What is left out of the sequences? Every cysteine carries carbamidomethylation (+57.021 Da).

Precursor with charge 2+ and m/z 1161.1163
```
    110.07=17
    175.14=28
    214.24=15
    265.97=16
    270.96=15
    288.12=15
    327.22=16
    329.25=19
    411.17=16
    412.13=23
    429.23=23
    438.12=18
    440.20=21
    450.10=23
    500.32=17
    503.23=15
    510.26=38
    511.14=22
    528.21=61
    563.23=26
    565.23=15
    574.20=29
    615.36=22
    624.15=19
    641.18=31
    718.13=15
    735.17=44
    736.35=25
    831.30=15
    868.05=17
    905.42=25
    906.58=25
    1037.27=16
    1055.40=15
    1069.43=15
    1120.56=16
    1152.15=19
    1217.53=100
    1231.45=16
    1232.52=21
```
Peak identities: 110.07: immonium H; 175.14: y1; 411.17: b5-H2O; 412.13: b5-NH3; 429.23: b5; 500.32: a6; 503.23: y5; 510.26: b6-H2O; 528.21: b6; 574.20: y6; 624.15: b7-NH3; 641.18: b7; 735.17: y14^2+; 905.42: y9; 1120.56: y11; 1152.15: prec-H2O^2+; 1217.53: y12
Proposed sequence: SAGVNVIIVNHPTNTTEAGISAR
How sure: 90%
Molecular formula: C98H165N31O34 | Mass error: +1.9 ppm | Intensity explained: 55% | Bond coverage: 10 of 22 | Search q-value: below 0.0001 | Neutral mass: 2320.218 Da

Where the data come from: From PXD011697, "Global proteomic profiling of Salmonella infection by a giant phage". Taxon: Salmonella phage SPN3US. Conditions of this sample: material: cells; medium: M9CA medium with glucose. The digest was prepared with trypsin. For these measurements the instrument was Orbitrap Fusion Lumos. Fragments were measured at unit resolution, so match them within 0.5 m/z.